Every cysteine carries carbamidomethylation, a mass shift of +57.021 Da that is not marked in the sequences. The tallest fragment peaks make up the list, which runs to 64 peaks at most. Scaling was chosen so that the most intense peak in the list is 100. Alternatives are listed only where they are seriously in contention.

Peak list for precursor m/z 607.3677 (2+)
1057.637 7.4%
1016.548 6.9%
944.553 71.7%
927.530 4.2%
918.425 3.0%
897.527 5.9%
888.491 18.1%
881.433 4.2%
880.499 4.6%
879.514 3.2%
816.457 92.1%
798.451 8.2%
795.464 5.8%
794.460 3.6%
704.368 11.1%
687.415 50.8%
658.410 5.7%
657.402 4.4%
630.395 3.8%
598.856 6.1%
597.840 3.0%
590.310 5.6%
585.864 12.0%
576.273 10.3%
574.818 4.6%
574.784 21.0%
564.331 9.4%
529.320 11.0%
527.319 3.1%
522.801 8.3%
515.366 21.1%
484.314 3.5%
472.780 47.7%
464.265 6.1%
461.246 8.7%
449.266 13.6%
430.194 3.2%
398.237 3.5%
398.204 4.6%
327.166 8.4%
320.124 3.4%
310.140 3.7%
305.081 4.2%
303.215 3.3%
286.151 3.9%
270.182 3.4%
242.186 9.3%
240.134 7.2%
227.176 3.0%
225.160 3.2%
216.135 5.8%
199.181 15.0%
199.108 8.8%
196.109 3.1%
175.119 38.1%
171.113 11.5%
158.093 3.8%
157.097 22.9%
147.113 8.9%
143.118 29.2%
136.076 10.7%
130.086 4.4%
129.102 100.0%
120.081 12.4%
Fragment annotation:
175.119  y1
303.215  y2
515.366  y4
630.395  y5
687.415  y6
816.457  y7
944.553  y8
472.780  y8++
1057.637  y9
529.320  y9++
157.097  b1
270.182  b2
527.319  b4
158.093  y1-NH3
798.451  y7-H2O
927.530  y8-NH3
464.265  y8-NH3++
129.102  a1
242.186  a2
598.856  precursor-NH3++
430.194  int KEGD
Match: [Carbamyl]-LIKEGDIVKR, very high, 99%
PTMs: carbamylation on the N-terminus | Molecular formula: C53H96N16O16 | Theoretical neutral mass: 1212.7190 Da | Cleavages seen: 8 of 9 | Organism: Homo sapiens | Precursor neutral mass: 1212.721 Da | Residues the ladder does not order: I7-V8

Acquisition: Organism(s): Homo sapiens. Sample conditions: clinical group: histologically normal; time: adult; material: natural killer cells; extract: basic reversed-phase peptide fractionation; method: basic reversed-phase fractionation, LTQ Orbitrap Elite; fraction: 27. Digestion was done with trypsin. Peptide fragmentation: HCD.